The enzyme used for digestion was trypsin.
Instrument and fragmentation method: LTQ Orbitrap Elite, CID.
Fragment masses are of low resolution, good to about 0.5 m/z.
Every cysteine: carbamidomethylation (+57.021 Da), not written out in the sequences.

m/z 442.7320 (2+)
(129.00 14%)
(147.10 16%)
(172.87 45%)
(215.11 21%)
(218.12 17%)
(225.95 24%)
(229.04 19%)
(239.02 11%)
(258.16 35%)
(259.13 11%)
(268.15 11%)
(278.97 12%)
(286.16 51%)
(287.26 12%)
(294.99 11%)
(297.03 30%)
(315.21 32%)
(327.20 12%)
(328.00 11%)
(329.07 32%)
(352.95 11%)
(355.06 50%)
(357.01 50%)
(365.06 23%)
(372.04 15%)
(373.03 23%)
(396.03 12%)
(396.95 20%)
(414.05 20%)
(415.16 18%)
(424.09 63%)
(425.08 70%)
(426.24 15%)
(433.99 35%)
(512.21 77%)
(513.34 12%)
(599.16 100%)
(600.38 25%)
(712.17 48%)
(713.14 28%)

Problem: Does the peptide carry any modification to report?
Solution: The answer is no.

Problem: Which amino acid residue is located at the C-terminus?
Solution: That is lysine (K).

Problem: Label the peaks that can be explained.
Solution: 147.10 -> y1, 218.12 -> y2, 365.06 -> y3, 512.21 -> y4, 599.16 -> y5, 712.17 -> y6, 357.01 -> y6^2, 414.05 -> y7^2, 172.87 -> b2, 286.16 -> b3, 373.03 -> b4, 129.00 -> y1-H2O, 355.06 -> b4-H2O, 258.16 -> a3, 433.99 -> precursor-H2O^2, 513.34 -> y4+i, 713.14 -> y6+i

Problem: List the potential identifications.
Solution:
  GDLSFFAK [0.99]

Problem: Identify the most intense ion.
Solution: m/z 599.16 is assigned as y5, that is, the last 5 residues (SFFAK), charge 1+.